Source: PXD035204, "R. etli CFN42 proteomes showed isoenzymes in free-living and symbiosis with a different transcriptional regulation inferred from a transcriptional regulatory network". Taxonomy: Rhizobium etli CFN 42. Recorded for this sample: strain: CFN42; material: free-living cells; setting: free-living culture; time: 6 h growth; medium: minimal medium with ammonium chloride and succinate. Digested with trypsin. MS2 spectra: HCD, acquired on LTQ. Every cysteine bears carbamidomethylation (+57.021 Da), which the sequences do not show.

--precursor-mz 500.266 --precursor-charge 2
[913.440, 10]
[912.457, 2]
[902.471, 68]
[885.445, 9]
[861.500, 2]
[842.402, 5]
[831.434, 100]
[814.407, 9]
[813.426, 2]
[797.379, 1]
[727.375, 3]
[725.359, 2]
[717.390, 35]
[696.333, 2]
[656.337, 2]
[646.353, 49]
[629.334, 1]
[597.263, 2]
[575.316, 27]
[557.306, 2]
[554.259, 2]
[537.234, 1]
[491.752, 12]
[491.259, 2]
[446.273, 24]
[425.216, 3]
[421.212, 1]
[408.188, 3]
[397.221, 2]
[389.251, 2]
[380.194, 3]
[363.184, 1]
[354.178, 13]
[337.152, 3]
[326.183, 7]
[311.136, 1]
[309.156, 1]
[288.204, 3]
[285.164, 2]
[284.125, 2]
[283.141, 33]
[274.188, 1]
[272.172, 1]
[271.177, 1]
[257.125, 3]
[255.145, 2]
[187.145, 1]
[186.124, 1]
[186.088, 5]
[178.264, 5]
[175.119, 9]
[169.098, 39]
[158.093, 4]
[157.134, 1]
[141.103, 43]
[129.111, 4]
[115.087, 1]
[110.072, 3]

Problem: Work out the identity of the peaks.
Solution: {"y1 +R": 175.12, "y2 +I": 288.20, "y3 +T": 389.25, "y4 +G": 446.27, "y5 +E": 575.32, "y6 +A": 646.35, "y7 +A": 717.39, "y8 +N": 831.43, "y9 +A": 902.47, "b2 +PA": 169.10, "b3 +N": 283.14, "b4 +A": 354.18, "b5 +A": 425.22, "b6 +E": 554.26, "y1-NH3": 158.09, "y2-NH3": 271.18, "y5-H2O": 557.31, "y8-H2O": 813.43, "y8-NH3": 814.41, "y9-NH3": 885.45, "b4-NH3": 337.15, "b5-NH3": 408.19, "b6-NH3": 537.23, "a2": 141.10, "a3": 255.15, "a4": 326.18, "a5": 397.22, "p-H2O²⁺": 491.26, "p-NH3²⁺": 491.75, "int AN": 186.09, "int ANA": 257.13}

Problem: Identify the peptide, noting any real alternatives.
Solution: PANAAEGTIR [confident]

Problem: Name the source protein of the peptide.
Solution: Nucleoside diphosphate kinase (ndk, Q2KA61), residues 95 to 104.

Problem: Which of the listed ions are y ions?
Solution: y1, y2, y3, y4, y5, y6, y7, y8 and y9.

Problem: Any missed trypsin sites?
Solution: Zero missed sites.